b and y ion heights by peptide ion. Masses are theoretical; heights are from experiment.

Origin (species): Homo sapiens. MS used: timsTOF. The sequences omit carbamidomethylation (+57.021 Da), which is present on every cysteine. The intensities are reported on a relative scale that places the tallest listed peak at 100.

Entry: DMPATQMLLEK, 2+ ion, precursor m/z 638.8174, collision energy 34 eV
    (933.51,100.0) y8
    (516.21,77.9) b5
    (1030.56,72.1) y9
    (862.47,61.8) y7
    (502.32,53.7) y4
    (761.42,51.5) y6
    (389.24,42.7) y3
    (633.36,36.0) y5

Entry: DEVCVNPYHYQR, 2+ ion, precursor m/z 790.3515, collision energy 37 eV
    (977.46,100.0) y7
    (1076.53,96.4) y8
    (1114.46,91.0) b9
    (303.18,72.9) y2
    (504.18,71.2) b4
    (1405.58,71.2) b11
    (766.36,69.4) y5
    (863.42,69.4) y6
    (603.30,67.6) y4
    (603.24,65.8) b5
    (466.24,60.4) y3
    (717.29,55.9) b6
    (977.40,41.4) b8
    (1236.56,24.3) y9

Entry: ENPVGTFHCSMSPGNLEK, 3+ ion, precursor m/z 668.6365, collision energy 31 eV
    (782.85,100.0) y14^2
    (880.91,89.8) y16^2
    (937.93,89.1) y17^2
    (244.09,87.1) b2
    (598.28,78.2) b6
    (703.81,78.2) y12^2
    (744.39,78.2) y7
    (832.38,74.9) y15^2
    (754.34,74.2) y13^2
    (630.28,72.8) y11^2
    (875.43,63.3) y8
    (882.41,60.5) b8
    (341.15,57.1) b3
    (372.70,55.8) y7^2
    (561.75,52.4) y10^2
    (674.28,46.3) b12^2
    (1259.55,45.6) y11
    (745.35,40.8) b7
    (657.36,36.7) y6
    (864.88,35.4) b16^2
    (440.21,34.7) b4
    (1122.49,34.0) y10
    (962.46,23.8) y9

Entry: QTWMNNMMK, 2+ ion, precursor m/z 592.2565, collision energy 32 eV
    (768.32,100.0) y6
    (416.19,85.4) b3
    (1037.40,71.8) b8
    (523.24,63.2) y4
    (637.28,59.0) y5
    (1055.45,57.3) y8
    (409.19,49.6) y3
    (954.40,49.6) y7
    (775.32,47.0) b6
    (661.28,46.1) b5
    (278.15,41.9) y2

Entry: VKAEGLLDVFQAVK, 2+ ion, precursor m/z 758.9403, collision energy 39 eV
    (1089.63,100.0) y10
    (428.25,71.2) b4
    (806.44,67.2) y7
    (445.28,61.9) y4
    (691.41,49.8) y6
    (826.47,47.3) b8
    (925.54,41.6) b9
    (246.18,40.9) y2
    (317.22,40.2) y3
    (598.36,34.5) b6
    (485.27,29.2) b5
    (711.44,28.8) b7
    (1032.61,26.7) y9
    (1218.67,26.7) y11
    (592.35,26.0) y5
    (1370.77,22.4) b13
    (1072.60,21.7) b10
    (1289.71,19.9) y12
    (919.52,18.9) y8
    (228.17,14.9) b2
    (299.21,13.9) b3
    (1200.66,13.2) b11
    (1271.70,11.0) b12

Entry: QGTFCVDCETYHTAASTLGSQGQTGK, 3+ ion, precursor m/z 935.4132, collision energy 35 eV
    (998.96,100.0) y19^2
    (1306.66,71.2) y14
    (762.37,68.9) y8
    (875.46,58.6) y9
    (1063.54,57.5) y11
    (204.13,50.6) y2
    (1134.57,46.0) y12

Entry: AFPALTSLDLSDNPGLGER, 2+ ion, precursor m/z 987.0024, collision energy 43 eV
    (628.34,100.0) y6
    (944.44,73.0) y9
    (601.33,57.1) b6
    (742.38,56.3) y7
    (801.45,56.2) b8
    (387.20,54.2) b4
    (500.29,52.4) b5
    (916.48,48.4) b9
    (1172.55,45.6) y11
    (361.18,43.1) y3
    (857.41,30.7) y8
    (474.27,30.4) y4
    (688.37,30.1) b7
    (1473.72,27.2) y14
    (1372.67,25.9) y13
    (1057.53,25.0) y10
    (1285.64,21.4) y12
    (1029.56,19.7) b10
    (1231.62,15.8) b12
    (316.17,13.8) b3
    (531.29,10.0) y5
    (1116.59,9.9) b11
    (1345.66,8.7) b13
    (304.16,8.1) y2
    (1612.82,6.3) b16
    (219.11,5.3) b2
    (1499.74,5.2) b15
    (1442.72,5.1) b14
    (1657.84,4.8) y16
    (1586.80,3.6) y15